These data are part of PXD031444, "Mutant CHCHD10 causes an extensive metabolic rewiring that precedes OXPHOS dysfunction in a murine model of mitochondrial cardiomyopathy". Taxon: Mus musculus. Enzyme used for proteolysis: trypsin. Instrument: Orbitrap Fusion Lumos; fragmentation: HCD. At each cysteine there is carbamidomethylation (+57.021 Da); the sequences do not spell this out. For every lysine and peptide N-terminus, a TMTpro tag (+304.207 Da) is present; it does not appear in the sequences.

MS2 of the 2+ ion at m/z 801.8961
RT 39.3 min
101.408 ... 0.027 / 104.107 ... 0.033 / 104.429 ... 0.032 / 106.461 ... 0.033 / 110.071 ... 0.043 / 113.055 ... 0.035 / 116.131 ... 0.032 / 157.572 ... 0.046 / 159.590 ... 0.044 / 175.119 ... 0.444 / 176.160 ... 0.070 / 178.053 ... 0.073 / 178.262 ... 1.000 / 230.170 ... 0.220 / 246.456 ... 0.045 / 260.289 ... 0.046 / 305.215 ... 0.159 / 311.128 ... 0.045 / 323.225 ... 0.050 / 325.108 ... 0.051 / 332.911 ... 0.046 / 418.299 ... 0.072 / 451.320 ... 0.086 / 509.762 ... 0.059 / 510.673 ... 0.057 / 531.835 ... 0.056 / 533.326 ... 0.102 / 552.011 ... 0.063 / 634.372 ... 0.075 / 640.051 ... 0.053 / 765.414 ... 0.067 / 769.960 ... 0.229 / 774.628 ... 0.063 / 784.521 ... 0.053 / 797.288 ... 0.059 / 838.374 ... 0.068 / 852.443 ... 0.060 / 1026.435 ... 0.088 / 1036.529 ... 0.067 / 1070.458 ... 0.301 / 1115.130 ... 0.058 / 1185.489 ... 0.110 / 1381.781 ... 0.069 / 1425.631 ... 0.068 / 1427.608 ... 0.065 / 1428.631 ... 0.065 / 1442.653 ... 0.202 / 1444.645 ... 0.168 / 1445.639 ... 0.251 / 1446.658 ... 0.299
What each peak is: [(175.119, "y1 +R"), (838.374, "y7"), (1070.458, "y9 +TM"), (1185.489, "y10 +D"), (418.299, "b1 +L"), (533.326, "b2 +D"), (634.372, "b3 +T"), (765.414, "b4 +M"), (852.443, "b5 +S"), (1036.529, "b7-H2O"), (305.215, "whole tag")]
Likeliest peptide: LDTMSTTCVDR
Assignment confidence: very high
Modified residues: only the fixed ones
Formula: C58[13C]7H112N16[15N]2O24S2
Precursor error: +3.9 ppm
From protein: Nuclear cap-binding protein subunit 1 (Ncbp1, Q3UYV9)
Residues: 402-412
Precursor neutral mass: 1601.778 Da